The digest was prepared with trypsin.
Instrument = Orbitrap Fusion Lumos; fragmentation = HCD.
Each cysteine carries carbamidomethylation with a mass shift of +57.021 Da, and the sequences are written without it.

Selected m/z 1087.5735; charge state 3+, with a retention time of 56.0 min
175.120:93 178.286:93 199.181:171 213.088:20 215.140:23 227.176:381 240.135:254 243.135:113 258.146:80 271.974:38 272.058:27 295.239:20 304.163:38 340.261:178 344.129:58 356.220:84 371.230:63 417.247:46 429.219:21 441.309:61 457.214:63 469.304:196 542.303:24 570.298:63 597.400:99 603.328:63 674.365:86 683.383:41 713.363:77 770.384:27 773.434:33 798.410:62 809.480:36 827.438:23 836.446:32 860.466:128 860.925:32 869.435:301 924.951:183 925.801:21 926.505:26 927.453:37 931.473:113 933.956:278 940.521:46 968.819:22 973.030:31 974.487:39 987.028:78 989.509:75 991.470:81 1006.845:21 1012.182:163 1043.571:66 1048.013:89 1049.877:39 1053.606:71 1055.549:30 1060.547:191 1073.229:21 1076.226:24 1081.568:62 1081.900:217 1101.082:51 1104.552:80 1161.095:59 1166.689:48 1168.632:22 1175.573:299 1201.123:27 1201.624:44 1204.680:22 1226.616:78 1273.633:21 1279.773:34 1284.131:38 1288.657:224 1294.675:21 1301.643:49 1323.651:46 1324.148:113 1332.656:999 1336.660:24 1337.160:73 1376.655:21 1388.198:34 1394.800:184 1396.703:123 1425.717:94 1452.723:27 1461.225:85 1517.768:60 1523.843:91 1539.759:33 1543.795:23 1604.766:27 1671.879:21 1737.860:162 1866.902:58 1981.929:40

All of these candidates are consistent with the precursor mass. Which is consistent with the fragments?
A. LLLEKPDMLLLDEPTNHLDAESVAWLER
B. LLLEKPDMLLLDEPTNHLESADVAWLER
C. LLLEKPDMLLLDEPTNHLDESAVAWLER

A fits best. Looking at matched b and y ions, we get 46 for A, 41 for B and 43 for C.

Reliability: almost certain
Labelled peaks: 175.120 is y1 | 199.181 is a2 | 213.088 is int(PD) | 215.140 is int(LE-CO) | 227.176 is b2 | 240.135 is int(EK-H2O) | 243.135 is int(LE) | 258.146 is int(EK) | 304.163 is y2 | 340.261 is b3 | 344.129 is int(PDM) | 356.220 is int(LLE) | 371.230 is int(LEK) | 417.247 is y3 | 441.309 is a4 | 457.214 is int(PDML) | 469.304 is b4 | 570.298 is int(PDMLL) | 597.400 is b5 | 603.328 is y4 | 674.365 is y5 | 683.383 is int(PDMLLL) | 713.363 is y12(2+) | 770.384 is y13(2+) | 773.434 is y6 | 809.480 is b7 | 860.466 is y7 | 860.925 is y15-NH3(2+) | 869.435 is y15(2+) | 924.951 is y16-H2O(2+) | 933.956 is y16(2+) | 940.521 is b8 | 974.487 is y25(3+) | 987.028 is b17(2+) | 989.509 is y8 | 991.470 is y17(2+) | 1012.182 is y26(3+) | 1043.571 is b18(2+) | 1048.013 is y18(2+) | 1049.877 is y27(3+) | 1053.606 is b9 | 1060.547 is y9 | 1081.568 is parent-H2O(3+) | 1081.900 is parent-NH3(3+) | 1101.082 is b19(2+) | 1104.552 is y19(2+) | 1161.095 is y20(2+) | 1166.689 is b10 | 1175.573 is y10 | 1201.123 is b21(2+) | 1201.624 is b21(2+) 13C | 1226.616 is y21(2+) | 1279.773 is b11 | 1284.131 is y22(2+) | 1288.657 is y11 | 1323.651 is y23-H2O(2+) | 1324.148 is y23-NH3(2+) | 1332.656 is y23(2+) | 1388.198 is y24-NH3(2+) | 1394.800 is b12 | 1396.703 is y24(2+) | 1425.717 is y12 | 1452.723 is y25-NH3(2+) | 1461.225 is y25(2+) | 1517.768 is y26(2+) | 1523.843 is b13 | 1539.759 is y13 | 1543.795 is b27(2+) | 1737.860 is y15 | 1866.902 is y16 | 1981.929 is y17